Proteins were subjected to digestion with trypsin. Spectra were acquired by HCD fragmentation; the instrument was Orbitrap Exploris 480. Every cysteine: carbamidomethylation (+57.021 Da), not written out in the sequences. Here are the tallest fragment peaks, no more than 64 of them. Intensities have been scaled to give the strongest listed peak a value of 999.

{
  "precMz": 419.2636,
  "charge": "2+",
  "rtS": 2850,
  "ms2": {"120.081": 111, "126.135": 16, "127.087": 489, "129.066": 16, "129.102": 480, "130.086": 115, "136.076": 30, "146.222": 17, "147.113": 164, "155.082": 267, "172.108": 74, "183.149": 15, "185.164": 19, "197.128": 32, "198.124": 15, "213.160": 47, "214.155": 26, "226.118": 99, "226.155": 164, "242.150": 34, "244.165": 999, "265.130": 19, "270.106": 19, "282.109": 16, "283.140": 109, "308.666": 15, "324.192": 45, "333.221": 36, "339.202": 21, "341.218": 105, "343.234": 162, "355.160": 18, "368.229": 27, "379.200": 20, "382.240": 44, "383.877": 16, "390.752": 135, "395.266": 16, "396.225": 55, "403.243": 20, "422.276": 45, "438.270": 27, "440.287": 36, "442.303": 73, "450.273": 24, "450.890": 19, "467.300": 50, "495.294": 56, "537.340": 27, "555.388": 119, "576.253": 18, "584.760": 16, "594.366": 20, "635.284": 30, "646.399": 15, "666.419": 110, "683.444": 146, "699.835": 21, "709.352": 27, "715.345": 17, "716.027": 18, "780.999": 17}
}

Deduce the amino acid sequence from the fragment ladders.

The precursor, m/z 419.2636 with charge state 2+, has neutral mass 836.513 Da.

The y ions, taken from the C-terminus, build up from water plus a proton (19.018):
y1 147.113: +128.095 = K
y2 244.165: +97.052 = P
y3 343.234: +99.069 = V
y4 442.303: +99.069 = V
y5 555.388: +113.085 = L/I
y6 683.444: +128.056 = Q
How far from the last y ion to MH+? 154.08 = possibly G + P (order not shown)

Here is the b series, read from the N-terminus and starting from a proton (1.007):
b2 155.082: +154.075 = possibly G + P (order not shown)
b3 283.140: +128.058 = Q
b4 396.225: +113.085 = L/I
b5 495.294: +99.069 = V
b6 594.366: +99.072 = V
Spacing between the final b ion and MH+ minus water: 225.14 = possibly K + P (order not shown)

Reading, N- to C-terminus: {154.075}QLVVPK (unresolved stretches are given as masses). Read L as L or I.

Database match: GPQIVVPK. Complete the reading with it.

154.075 = GP (calculated 154.074)
Its calculated mass is 836.512 Da, and the precursor gives 836.513.

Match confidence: 99%
Fragment assignments: 244.165 (y2), 127.087 (a2), 129.102 (y1-H2O), 155.082 (b2), 147.113 (y1), 226.155 (y2-H2O), 343.234 (y3), 683.444 (y6), 390.752 (y7^2+), 555.388 (y5), 130.086 (y1-NH3), 666.419 (y6-NH3), 283.140 (b3), 341.218 (int. QIV), 226.118 (int. PQ), 442.303 (y4), 495.294 (b5), 396.225 (b4), 467.300 (a5), 213.160 (int. IV), 382.240 (y7-NH3^2+), 440.287 (int. QIVV), 242.150 (int. QI), 197.128 (int. VP), 537.340 (int. PQIVV), 368.229 (a4), 438.270 (int. PQIV), 214.155 (int. QI-CO), 339.202 (int. PQI), 594.366 (b6), 379.200 (b4-NH3), 265.130 (b3-H2O), 185.164 (int. IV-CO), 198.124 (int. PQ-CO)